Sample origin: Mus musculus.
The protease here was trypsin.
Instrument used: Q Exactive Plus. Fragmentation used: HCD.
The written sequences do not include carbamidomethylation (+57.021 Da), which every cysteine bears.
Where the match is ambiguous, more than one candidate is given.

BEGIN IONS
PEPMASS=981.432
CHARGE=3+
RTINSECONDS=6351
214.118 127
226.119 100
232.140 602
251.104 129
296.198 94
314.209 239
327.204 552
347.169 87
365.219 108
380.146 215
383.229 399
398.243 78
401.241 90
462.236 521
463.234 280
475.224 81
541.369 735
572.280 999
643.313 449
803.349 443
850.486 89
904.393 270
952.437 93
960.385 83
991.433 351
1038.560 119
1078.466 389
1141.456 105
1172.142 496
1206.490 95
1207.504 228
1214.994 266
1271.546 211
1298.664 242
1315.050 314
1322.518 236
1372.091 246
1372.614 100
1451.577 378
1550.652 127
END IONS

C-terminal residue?
R, arginine.

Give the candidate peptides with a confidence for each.
TVLSLFDEDEDKVEDESSTCAPQDGR [99%]

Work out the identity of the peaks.
- 572.280: y5
- 232.140: y2
- 643.313: y6
- 803.349: y7
- 383.229: b4-H2O
- 1078.466: y10
- 1451.577: y13
- 991.433: y9
- 1315.050: y23 2+
- 904.393: y8
- 1214.994: y21 2+
- 314.209: b3
- 1322.518: y12
- 1207.504: y11
- 1271.546: y22 2+
- 1550.652: y14
- 1141.456: y20 2+
- 226.119: internal-PQ
- 1206.490: y21-NH3 2+
- 296.198: b3-H2O
- 401.241: b4
- 347.169: y3
- 475.224: y4